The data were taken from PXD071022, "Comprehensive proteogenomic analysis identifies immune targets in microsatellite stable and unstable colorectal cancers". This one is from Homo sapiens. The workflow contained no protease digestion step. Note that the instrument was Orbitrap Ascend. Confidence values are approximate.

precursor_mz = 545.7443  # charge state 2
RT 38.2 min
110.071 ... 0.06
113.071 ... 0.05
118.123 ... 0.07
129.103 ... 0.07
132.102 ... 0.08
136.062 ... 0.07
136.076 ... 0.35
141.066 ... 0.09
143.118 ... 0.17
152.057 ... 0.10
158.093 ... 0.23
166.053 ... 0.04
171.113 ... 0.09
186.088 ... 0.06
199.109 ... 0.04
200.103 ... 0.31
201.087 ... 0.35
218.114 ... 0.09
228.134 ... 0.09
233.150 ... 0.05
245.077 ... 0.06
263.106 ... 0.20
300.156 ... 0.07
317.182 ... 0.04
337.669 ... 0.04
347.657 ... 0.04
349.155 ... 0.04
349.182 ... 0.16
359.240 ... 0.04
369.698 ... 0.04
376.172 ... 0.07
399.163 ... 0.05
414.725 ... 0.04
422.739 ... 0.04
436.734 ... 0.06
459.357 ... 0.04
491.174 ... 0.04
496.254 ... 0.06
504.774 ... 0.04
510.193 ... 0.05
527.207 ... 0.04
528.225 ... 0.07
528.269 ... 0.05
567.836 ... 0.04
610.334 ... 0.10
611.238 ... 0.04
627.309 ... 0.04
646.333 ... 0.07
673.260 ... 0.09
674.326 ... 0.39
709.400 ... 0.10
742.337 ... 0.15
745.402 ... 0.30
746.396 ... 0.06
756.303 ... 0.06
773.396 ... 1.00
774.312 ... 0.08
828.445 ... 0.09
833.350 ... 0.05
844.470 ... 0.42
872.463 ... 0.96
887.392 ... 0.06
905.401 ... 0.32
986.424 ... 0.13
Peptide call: NAYDEHQTL
Probability correct: 0.99
Runners-up: n/a
Precursor mass error: +1.2 ppm; Cleavages seen: 5 of 8; From protein: Pre-mRNA-processing factor 39 (PRPF39, Q86UA1); Protein positions: 589-597; Neutral mass: 1089.474 Da; Order taken from the database: N1-A2, E5-Q7
Annotated peaks: {"136.076": "immonium Y", "905.401": "y7", "158.093": "a2", "742.337": "y6", "132.102": "y1", "186.088": "b2", "887.392": "y7-H2O", "110.071": "immonium H", "233.150": "y2", "627.309": "y5", "349.155": "b3"}